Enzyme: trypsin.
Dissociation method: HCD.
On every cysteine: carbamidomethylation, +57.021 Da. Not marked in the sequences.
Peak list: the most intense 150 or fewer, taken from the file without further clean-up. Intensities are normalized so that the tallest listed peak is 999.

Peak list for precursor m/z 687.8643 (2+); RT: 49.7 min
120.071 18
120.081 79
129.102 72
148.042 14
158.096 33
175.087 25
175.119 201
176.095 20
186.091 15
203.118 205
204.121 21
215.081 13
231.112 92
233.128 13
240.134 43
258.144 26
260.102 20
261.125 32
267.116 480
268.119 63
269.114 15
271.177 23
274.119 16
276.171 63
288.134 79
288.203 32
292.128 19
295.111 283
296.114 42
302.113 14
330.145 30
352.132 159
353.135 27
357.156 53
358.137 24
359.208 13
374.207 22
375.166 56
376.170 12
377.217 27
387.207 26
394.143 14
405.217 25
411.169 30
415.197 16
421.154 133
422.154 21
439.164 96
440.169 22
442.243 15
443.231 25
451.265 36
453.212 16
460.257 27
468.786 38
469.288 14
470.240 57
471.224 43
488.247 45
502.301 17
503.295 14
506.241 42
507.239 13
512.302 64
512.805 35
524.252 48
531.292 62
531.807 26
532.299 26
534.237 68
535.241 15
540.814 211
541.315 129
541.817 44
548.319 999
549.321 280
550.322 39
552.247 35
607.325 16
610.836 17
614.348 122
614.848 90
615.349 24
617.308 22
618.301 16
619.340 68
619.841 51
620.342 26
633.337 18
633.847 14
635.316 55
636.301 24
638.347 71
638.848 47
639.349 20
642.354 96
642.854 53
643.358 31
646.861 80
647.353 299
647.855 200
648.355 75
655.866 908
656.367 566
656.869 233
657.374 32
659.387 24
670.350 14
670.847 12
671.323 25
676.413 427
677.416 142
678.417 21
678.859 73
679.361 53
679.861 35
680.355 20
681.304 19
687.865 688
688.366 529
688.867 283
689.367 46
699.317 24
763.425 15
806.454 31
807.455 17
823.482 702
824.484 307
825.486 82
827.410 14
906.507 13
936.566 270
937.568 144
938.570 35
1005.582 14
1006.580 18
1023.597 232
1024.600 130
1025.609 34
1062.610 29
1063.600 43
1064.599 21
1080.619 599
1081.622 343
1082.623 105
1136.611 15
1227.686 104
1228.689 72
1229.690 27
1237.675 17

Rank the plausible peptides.
M[+15.9949]FGSLFKPYIR, 99%

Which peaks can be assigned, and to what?
- imm F, 120.081
- y1, 175.119
- b2-CH4SO, 231.112
- PY-CO internal, 233.128
- GSL-H2O internal, 240.134
- GSL internal, 258.144
- PY internal, 261.125
- a2, 267.116
- a2 M+1, 268.119
- y2-NH3, 271.177
- FGS-H2O internal, 274.119
- FK internal, 276.171
- b3-CH4SO, 288.134
- y2, 288.203
- FGS internal, 292.128
- b2, 295.111
- b2 M+1, 296.114
- b3, 352.132
- b3 M+1, 353.135
- PYI internal, 374.207
- b4-CH4SO, 375.166
- b4-CH4SO M+1, 376.170
- a4, 411.169
- b4-H2O, 421.154
- b4-H2O M+1, 422.154
- b4, 439.164
- b4 M+1, 440.169
- y3, 451.265
- y7^2, 468.786
- y7^2 M+1, 469.288
- b5-CH4SO, 488.247
- KPYI internal, 502.301
- y8-H2O^2, 503.295
- y8^2, 512.302
- y8^2 M+1, 512.805
- a5, 524.252
- y4-NH3, 531.292
- y9-H2O^2, 531.807
- y4-NH3 M+1, 532.299
- b5-H2O, 534.237
- b5-H2O M+1, 535.241
- y9^2, 540.814
- y9^2 M+1, 541.315
- y9^2 M+2, 541.817
- y4, 548.319
- y4 M+1, 549.321
- y4 M+2, 550.322
- b5, 552.247
- y10^2, 614.348
- y10^2 M+1, 614.848
- y10^2 M+2, 615.349
- b6-CH4SO, 635.316
- parent-CH4SO^2, 655.866
- parent-CH4SO^2 M+1, 656.367
- parent-CH4SO^2 M+2, 656.869
- parent-CH4SO^2 M+3, 657.374
- y5-NH3, 659.387
- a6, 671.323
- y5, 676.413
- y5 M+1, 677.416
- y5 M+2, 678.417
- parent-H2O^2, 678.859
- parent-H2O^2 M+1, 679.361
- parent-H2O^2 M+2, 679.861
- b6-H2O, 681.304
- parent^2, 687.865
- parent^2 M+1, 688.366
- parent^2 M+2, 688.867
- parent^2 M+3, 689.367
- b6, 699.317
- y6-NH3, 806.454
- y6-NH3 M+1, 807.455
- y6, 823.482
- y6 M+1, 824.484
- y6 M+2, 825.486
- b7, 827.410
- y7, 936.566
- y7 M+1, 937.568
- y7 M+2, 938.570
- y8-H2O, 1005.582
- y8-NH3, 1006.580
- y8, 1023.597
- y8 M+1, 1024.600
- y8 M+2, 1025.609
- y9-H2O, 1062.610
- y9-NH3, 1063.600
- y9-NH3 M+1, 1064.599
- y9, 1080.619
- y9 M+1, 1081.622
- y9 M+2, 1082.623
- b10-CH4SO, 1136.611
- y10, 1227.686
- y10 M+1, 1228.689
- y10 M+2, 1229.690

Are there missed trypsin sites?
Zero missed sites.

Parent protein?
Pleckstrin homology domain-containing family G member 5 (PLEKHG5, O94827), residues 427 to 437.